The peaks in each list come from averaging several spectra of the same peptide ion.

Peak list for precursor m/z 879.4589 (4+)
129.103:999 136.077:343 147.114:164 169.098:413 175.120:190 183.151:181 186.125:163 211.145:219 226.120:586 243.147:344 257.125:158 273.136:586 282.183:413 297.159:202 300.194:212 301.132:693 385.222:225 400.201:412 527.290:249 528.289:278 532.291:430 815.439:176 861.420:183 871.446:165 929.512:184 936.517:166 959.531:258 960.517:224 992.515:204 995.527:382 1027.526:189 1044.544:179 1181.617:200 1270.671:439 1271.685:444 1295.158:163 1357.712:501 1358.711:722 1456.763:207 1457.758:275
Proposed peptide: AAYQNVLTREPTNADAILGLTEVDIAAGDKSAAR
Certainty: tentative, 60%
Alternative assignments: something unlisted (tentative, 40%)
Fragment matches:
129.103 999 ?
136.077 343 immonium Y
147.114 164 ?
169.098 413 ?
175.120 190 y1
183.151 181 ?
186.125 163 ?
211.145 219 ?
226.120 586 ?
243.147 344 ?
257.125 158 ?
273.136 586 ?
282.183 413 ?
297.159 202 ?
300.194 212 ?
301.132 693 ?
385.222 225 ?
400.201 412 ?
527.290 249 ?
528.289 278 ?
532.291 430 ?
815.439 176 ?
861.420 183 b8
871.446 165 ?
929.512 184 ?
936.517 166 ?
959.531 258 y10
960.517 224 ?
992.515 204 ?
995.527 382 ?
1027.526 189 ?
1044.544 179 ?
1181.617 200 ?
1270.671 439 ?
1271.685 444 ?
1295.158 163 ?
1357.712 501 ?
1358.711 722 ?
1456.763 207 ?
1457.758 275 ?

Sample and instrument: Sample organism: Escherichia coli. Precursor fragmentation: HCD.